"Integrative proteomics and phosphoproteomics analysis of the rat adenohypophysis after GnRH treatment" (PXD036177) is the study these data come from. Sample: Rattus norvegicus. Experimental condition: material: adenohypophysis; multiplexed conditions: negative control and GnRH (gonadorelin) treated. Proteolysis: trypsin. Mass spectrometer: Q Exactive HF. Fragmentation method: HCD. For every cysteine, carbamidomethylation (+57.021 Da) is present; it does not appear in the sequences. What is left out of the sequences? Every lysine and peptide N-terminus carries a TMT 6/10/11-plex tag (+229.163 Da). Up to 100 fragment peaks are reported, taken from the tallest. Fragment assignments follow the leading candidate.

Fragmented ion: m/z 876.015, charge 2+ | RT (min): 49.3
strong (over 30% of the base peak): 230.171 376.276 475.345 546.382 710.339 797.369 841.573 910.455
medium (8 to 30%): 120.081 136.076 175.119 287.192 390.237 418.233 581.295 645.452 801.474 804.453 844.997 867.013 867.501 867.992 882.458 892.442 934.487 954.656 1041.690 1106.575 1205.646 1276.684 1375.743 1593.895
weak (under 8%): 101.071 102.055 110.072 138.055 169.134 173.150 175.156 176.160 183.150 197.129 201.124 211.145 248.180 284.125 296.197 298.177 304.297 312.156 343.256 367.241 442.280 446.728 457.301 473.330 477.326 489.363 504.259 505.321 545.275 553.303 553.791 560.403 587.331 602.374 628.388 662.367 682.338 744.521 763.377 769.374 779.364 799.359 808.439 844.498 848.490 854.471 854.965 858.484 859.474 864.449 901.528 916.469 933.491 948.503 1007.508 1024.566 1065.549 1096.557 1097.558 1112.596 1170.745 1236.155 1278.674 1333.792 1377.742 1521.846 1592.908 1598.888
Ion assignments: 376.276 y1, 475.345 y2, 546.382 y3, 645.452 y4, 744.521 y5, 841.573 y6, 954.656 y7, 1041.690 y8, 1333.792 y10, 287.192 b1, 418.233 b2, 581.295 b3, 710.339 b4, 797.369 b5, 910.455 b6, 1007.508 b7, 1106.575 b8, 1205.646 b9, 1276.684 b10, 1375.743 b11, 779.364 b5-H2O, 892.442 b6-H2O, 390.237 a2, 553.303 a3, 769.374 a5, 882.458 a6, 867.013 prec-H2O^2, 867.501 prec-NH3^2, 169.134 int. PV-CO, 183.150 int. LP-CO, 197.129 int. PV, 201.124 int. SL, 211.145 int. LP, 296.197 int. PVV, 298.177 int. SLP, 102.055 E immonium, 136.076 Y immonium, 230.171 cleaved tag
Suggested sequence: GMYESLPVVAVK
Assignment confidence: very high, 99%
PTMs: only the fixed ones | Elemental formula: C75[13C]8H137N15[15N]2O21S | Monoisotopic mass: 1750.0105 Da | Share of listed intensity explained: 70% | Cleavages seen: 11 of 11 | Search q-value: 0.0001 | Neutral mass: 1750.015 Da